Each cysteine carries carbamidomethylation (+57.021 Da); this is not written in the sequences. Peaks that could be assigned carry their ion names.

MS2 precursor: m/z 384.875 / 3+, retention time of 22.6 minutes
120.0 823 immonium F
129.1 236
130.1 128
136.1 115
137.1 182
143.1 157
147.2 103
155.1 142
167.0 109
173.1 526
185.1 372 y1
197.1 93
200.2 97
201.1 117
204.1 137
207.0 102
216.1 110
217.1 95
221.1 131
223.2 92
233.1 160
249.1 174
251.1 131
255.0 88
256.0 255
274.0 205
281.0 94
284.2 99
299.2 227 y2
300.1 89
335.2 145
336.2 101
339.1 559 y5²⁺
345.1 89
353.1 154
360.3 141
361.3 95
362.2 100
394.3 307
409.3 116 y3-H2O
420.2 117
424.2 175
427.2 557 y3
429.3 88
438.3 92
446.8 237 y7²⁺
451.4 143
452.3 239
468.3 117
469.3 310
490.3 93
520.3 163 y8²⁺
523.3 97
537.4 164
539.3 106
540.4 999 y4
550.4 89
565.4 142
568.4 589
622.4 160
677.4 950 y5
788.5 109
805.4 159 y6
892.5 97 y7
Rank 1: IFSQHLQNR[Label:13C(6)15N(4)], 99%
Molecular formula: C44[13C]6H79N13[15N]4O14 | Explained intensity: 40% | Bond coverage: 8 of 8 | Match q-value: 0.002 | Neutral mass: 1151.603 Da

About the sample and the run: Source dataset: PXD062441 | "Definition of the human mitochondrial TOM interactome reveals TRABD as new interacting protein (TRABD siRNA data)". Material from Homo sapiens was analysed. Digestion protease: trypsin. Acquisition details: instrument Orbitrap Ascend, fragmentation HCD. Expect fragment mass errors of up to 0.5 m/z.